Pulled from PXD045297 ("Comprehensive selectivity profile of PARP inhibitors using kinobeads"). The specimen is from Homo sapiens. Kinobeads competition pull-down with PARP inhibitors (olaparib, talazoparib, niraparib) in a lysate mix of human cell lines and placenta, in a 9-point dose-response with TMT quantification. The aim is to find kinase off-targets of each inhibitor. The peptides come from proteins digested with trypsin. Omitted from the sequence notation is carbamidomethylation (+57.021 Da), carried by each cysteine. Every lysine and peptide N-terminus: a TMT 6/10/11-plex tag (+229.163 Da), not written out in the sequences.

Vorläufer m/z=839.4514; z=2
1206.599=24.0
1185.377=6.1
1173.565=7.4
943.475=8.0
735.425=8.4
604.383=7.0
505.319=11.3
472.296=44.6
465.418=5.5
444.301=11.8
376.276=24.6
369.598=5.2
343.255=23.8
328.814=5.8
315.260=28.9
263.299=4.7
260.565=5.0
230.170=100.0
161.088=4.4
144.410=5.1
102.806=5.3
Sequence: IQ[Deamidated]PQMDMVEK (prob. 99%)
PTMs: deamidation on Q2 | Monoisotopic mass: 1676.8883 Da | Precursor mass error: -0.0 ppm | Explained intensity: 86% | Protein match: Ketosamine-3-kinase (FN3KRP, Q9HA64) | Protein's organism: Homo sapiens | Precursor neutral mass: 1676.888 Da | Order not shown by the fragments: P3-D6
Identified fragments:
whole tag 230.170
a1 315.260
b1 343.255
y1 376.276
a2 444.301
b2 472.296
y2 505.319
y3 604.383
y4 735.425
b6 943.475
b8 1173.565
y8 1206.599